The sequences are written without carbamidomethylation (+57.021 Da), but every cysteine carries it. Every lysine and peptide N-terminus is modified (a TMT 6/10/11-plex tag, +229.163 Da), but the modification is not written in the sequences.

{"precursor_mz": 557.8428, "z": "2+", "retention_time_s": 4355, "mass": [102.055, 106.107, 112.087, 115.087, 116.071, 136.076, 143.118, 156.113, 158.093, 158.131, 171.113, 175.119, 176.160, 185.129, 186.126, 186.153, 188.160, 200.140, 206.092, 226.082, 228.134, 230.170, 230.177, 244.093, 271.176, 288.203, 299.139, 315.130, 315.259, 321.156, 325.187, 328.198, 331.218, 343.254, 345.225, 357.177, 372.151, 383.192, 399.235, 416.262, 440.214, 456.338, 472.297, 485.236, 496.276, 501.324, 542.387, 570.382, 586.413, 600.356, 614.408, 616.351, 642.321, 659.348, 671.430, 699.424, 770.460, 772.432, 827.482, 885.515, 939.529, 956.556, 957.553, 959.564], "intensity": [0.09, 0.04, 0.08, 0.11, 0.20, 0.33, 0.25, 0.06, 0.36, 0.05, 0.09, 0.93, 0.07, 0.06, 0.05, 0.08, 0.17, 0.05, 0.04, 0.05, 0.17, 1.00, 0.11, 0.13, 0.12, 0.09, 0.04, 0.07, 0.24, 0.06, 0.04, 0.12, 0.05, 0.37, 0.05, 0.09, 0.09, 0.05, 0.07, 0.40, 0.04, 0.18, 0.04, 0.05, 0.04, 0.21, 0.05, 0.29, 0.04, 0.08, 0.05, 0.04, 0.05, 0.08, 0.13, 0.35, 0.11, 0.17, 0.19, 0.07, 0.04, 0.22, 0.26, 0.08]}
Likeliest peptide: LLNEAGIR
Probability correct: 99%
Mods: only the fixed ones; Precursor error: +0.1 ppm; Source protein: Bifunctional phosphoribosylaminoimidazole carboxylase/phosphoribosylaminoimidazole succinocarboxamide synthetase (Paics, Q9I7S8); Taxon: Drosophila melanogaster; Order not fixed by the main ion series: none
Peak identities: 102.06 immonium E, 112.09 immonium R-NH3, 143.12 internal GI-CO, 158.09 y1-NH3, 171.11 internal GI, 175.12 y1, 200.14 internal LN-CO, 226.08 internal NE-H2O, 228.13 internal LN, 230.17 tag ion, 244.09 internal NE, 271.18 y2-NH3, 288.20 y2, 315.13 internal NEA, 315.26 a1, 328.20 y3-NH3, 343.25 b1, 345.23 y3, 357.18 internal LNE, 372.15 internal NEAG, 399.24 y4-NH3, 416.26 y4, 456.34 b2, 542.39 a3, 570.38 b3, 642.32 y6-NH3, 659.35 y6, 671.43 a4, 699.42 b4, 770.46 b5, 772.43 y7, 827.48 b6

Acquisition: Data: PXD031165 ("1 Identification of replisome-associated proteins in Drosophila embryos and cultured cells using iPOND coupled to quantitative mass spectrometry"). The sample was prepared from Drosophila melanogaster. Cleaved with trypsin. Fragmentation | HCD.